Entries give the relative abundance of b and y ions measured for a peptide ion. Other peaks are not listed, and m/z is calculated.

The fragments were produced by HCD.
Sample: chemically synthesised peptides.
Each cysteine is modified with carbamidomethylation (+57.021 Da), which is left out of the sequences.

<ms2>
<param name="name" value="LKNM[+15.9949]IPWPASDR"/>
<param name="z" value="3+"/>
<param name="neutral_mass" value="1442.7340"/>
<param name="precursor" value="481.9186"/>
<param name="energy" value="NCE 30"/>
<mass>175.119 242.186 273.138 290.146 308.678 357.204 377.178 414.704 448.215 450.244 471.246 498.770 503.265 545.268 616.349 665.832 713.401 731.347 828.400 899.481 941.484</mass>
<i>0.12 0.02 0.27 0.01 0.01 0.02 0.07 0.01 0.19 0.03 0.04 0.01 0.06 1.00 0.12 0.01 0.07 0.04 0.08 0.04 0.02</i>
<label>"y(1)" "b(2)" "y(5)++" "y(2)" "b(5)++" "b(6)++" "y(3)" "y(7)++" "y(4)" "b(7)++" "y(8)++" "b(8)++" "b(4)" "y(5)" "b(5)" "y(11)++" "b(6)" "y(6)" "y(7)" "b(7)" "y(8)"</label>
</ms2>

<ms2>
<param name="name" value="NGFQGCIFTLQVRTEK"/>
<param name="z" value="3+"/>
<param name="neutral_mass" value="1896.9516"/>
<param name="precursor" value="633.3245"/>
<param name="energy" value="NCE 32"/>
<mass>147.113 172.072 319.140 377.203 380.719 437.261 487.785 533.304 561.319 617.861 632.373 697.877 726.387 760.431 790.417 873.515 892.462 974.563 1121.631 1234.715 1451.767</mass>
<i>0.40 0.48 0.57 0.05 0.04 0.06 0.15 0.23 0.28 0.21 0.30 0.18 1.00 0.59 0.43 0.33 0.15 0.57 0.51 0.14 0.05</i>
<label>"y(1)" "b(2)" "b(3)" "y(3)" "y(6)++" "y(7)++" "y(8)++" "y(4)" "y(9)++" "y(10)++" "y(5)" "y(11)++" "y(12)++" "y(6)" "y(13)++" "y(7)" "y(15)++" "y(8)" "y(9)" "y(10)" "y(12)"</label>
</ms2>

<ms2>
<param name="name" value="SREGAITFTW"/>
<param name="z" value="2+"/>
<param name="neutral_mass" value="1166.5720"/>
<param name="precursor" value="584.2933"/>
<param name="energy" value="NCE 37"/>
<mass>205.097 244.140 306.145 358.190 373.183 430.204 482.248 501.242 614.326 715.373 862.442 963.489</mass>
<i>1.00 0.04 0.56 0.04 0.03 0.02 0.02 0.23 0.32 0.50 0.39 0.21</i>
<label>"y(1)" "b(2)" "y(2)" "b(7)++" "b(3)" "b(4)" "b(9)++" "b(5)" "b(6)" "b(7)" "b(8)" "b(9)"</label>
</ms2>

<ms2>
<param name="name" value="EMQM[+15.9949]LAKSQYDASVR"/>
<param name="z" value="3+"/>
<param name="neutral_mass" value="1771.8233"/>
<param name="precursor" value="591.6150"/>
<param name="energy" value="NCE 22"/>
<mass>175.119 261.090 274.145 274.187 355.677 361.219 389.149 419.706 432.257 463.222 468.220 527.270 532.249 536.184 547.283 562.788 613.781 619.330 649.268 671.294 692.848 710.347 720.305 756.877 838.405 925.437 935.432 1063.491</mass>
<i>0.02 0.07 0.02 0.02 0.21 0.14 0.05 0.02 0.26 0.11 0.08 0.78 0.08 0.03 0.80 1.00 0.05 0.65 0.07 0.02 0.68 0.94 0.10 0.51 0.08 0.14 0.02 0.05</i>
<label>"y(1)" "b(2)" "y(5)++" "y(2)" "y(6)++" "y(3)" "b(3)" "y(7)++" "y(4)" "y(8)++" "b(8)++" "y(9)++" "b(9)++" "b(4)" "y(5)" "y(10)++" "b(10)++" "y(11)++" "b(5)" "b(11)++" "y(12)++" "y(6)" "b(6)" "y(13)++" "y(7)" "y(8)" "b(8)" "b(9)"</label>
</ms2>

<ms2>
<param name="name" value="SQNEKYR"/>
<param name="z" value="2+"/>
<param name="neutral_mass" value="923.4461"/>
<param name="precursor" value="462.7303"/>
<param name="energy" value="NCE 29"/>
<mass>175.119 216.098 338.182 355.185 419.214 466.277 595.320 709.363</mass>
<i>0.22 0.44 0.24 0.06 0.07 0.24 0.24 1.00</i>
<label>"y(1)" "b(2)" "y(2)" "y(5)++" "y(6)++" "y(3)" "y(4)" "y(5)"</label>
</ms2>

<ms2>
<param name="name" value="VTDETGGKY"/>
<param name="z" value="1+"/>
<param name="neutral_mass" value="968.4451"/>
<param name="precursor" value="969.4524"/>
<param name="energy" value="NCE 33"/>
<mass>310.176 367.198 424.219 445.193 525.267 654.309 660.284 769.336 788.378</mass>
<i>0.64 0.34 1.00 0.23 0.83 0.48 0.24 0.49 0.28</i>
<label>"y(2)" "y(3)" "y(4)" "b(4)" "y(5)" "y(6)" "b(7)" "y(7)" "b(8)"</label>
</ms2>